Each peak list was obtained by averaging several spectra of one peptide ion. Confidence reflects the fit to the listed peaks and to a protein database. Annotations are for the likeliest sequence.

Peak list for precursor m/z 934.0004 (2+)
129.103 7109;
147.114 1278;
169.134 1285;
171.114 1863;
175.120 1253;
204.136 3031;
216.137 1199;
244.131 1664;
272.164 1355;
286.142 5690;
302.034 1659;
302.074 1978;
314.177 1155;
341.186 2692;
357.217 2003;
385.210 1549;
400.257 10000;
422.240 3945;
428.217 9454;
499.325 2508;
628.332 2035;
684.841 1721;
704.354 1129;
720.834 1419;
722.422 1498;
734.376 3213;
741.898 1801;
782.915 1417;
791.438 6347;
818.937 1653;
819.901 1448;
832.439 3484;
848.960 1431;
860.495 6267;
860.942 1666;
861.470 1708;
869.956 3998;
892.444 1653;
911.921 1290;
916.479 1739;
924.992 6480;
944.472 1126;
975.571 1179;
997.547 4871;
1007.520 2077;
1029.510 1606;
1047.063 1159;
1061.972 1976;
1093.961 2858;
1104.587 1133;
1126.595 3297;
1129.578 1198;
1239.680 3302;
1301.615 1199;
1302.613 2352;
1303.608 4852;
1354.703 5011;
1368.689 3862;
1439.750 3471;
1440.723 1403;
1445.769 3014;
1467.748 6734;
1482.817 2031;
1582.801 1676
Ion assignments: 129.103 = y1-H2O, 147.114 = y1, 171.114 = b2, 204.136 = y2, 216.137 = int. KD-CO, 244.131 = int. KD, 286.142 = b3, 357.217 = a4, 385.210 = b4, 400.257 = y4, 422.240 = y8-NH3++, 499.325 = y5, 628.332 = b6, 684.841 = b12++, 734.376 = b13++, 741.898 = y13++, 782.915 = b14++, 791.438 = y14++, 832.439 = b15++, 848.960 = y15++, 860.495 = y8, 860.942 = b16++, 924.992 = precursor-H2O++, 997.547 = y9, 1007.520 = b9, 1104.587 = b10, 1126.595 = y10, 1239.680 = y11, 1354.703 = y12, 1368.689 = b12, 1439.750 = a13, 1467.748 = b13, 1482.817 = y13
Match: GLDVKDLEHPIEVPVGK with a sodium ion in place of a proton (+21.982 Da); the site is not settled (very strong, 99%)
Organism: Escherichia coli

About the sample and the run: The sample was prepared from Escherichia coli. The fragmentation method was HCD.